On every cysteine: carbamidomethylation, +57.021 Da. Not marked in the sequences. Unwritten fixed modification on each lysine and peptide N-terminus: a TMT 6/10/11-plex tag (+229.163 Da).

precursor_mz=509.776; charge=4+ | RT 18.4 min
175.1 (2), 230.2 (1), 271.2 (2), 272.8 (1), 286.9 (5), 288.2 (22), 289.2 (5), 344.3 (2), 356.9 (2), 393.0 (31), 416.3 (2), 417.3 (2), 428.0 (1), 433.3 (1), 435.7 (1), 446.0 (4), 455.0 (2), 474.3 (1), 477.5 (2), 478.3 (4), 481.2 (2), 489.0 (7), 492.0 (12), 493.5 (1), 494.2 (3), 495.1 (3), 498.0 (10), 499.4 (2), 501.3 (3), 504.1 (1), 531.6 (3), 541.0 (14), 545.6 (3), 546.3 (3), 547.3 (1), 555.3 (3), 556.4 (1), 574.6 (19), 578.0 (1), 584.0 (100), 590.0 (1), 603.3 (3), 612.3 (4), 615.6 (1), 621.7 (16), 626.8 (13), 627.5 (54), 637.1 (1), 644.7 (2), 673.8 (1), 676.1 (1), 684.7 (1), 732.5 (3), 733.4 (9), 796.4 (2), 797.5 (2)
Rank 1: GERPDYKGEEELR
Est. probability: 0.99
Alternatives: -
Theoretical neutral mass: 2035.0740 Da | Matched intensity: 56% | Protein match: Serine/arginine repetitive matrix protein 2 (SRRM2, Q9UQ35) | Protein positions: 31-43 | Species: Homo sapiens
Annotated peaks:
ion	m/z
y1	175.1
b3++	286.9
y2	288.2
b5++	393.0
b9+++	498.0
b10+++ or y11+++	541.0
y7++	545.6
b3-NH3	555.3
b3-NH3 isotope	556.4
b11+++ or y12+++	584.0
b12+++	621.7
y8++	626.8
y6	732.5

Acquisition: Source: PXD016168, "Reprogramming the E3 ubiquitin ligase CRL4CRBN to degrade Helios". Sample organism: Homo sapiens. Conditions of this sample: run type: fraction series; strain: Jurkat; material: cells; health: T-cell acute lymphoblastic leukemia cell line; time: 4 hours; tmt channels: vehicle (DMSO) x3, ALV1 1 µM, ALV2 1 µM; fraction: 4. Protease: trypsin. For these measurements the instrument was Orbitrap Fusion Lumos and fragmentation was done by CID. Fragments were measured at unit resolution, so match them within 0.5 m/z.